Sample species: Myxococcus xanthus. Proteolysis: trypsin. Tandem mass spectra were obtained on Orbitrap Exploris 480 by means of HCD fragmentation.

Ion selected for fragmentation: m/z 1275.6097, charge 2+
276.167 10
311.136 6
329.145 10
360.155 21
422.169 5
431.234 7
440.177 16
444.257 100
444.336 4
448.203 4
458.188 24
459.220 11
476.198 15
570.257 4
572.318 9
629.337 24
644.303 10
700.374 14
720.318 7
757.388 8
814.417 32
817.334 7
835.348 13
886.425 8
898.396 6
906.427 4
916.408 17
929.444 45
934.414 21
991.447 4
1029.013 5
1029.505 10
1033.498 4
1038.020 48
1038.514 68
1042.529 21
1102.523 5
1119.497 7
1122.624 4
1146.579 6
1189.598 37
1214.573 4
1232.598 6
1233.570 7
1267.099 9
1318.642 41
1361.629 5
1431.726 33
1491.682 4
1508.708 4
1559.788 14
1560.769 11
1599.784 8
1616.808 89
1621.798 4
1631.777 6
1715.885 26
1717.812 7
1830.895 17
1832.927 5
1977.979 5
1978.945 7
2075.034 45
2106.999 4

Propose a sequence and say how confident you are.
SGTTEPFDVGQLEFIDNAGQPATR (99%)

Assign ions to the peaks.
y_4 444.26, y_15 1616.81, y_19^2 isotope 1038.51, y_19^2 1038.02, y_19 2075.03, y_9 929.44, y_12 1318.64, y_11 1189.60, y_13 1431.73, y_8 814.42, y_16 1715.89, b_5-H2O 458.19, y_6 629.34, int. PFD 360.16, y_10 1042.53, b_9 934.41, b_9-H2O 916.41, y_17 1830.90, b_5 476.20, y_7 700.37, y_14 1559.79, b_8 835.35, int. PFDVGQ 644.30, y_19-NH3^2 1029.51, y_2 276.17, b_4-H2O 329.15, precursor-NH3^2 1267.10, y_5 572.32, y_15-NH3 1599.78, b_8-H2O 817.33, b_7 720.32, b_11 1119.50, b_12 1232.60, y_19-H2O^2 1029.01, b_13 1361.63, y_20^2 1102.52, y_18 1977.98, b_12-H2O 1214.57, b_14 1508.71, b_10 991.45, b_15 1621.80, a_5 448.20, b_14-NH3 1491.68, b_20 2107.00, a_9 906.43

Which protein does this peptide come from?
DAGKc domain-containing protein (MXAN_4683, Q1D3C4), residues 119 to 142.

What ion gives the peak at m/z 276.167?
m/z 276.167 is y_2: the last 2 residues (TR), charge 1+.

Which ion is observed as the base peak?
That peak, m/z 444.257, is y_4: the last 4 residues (PATR), charge 1+.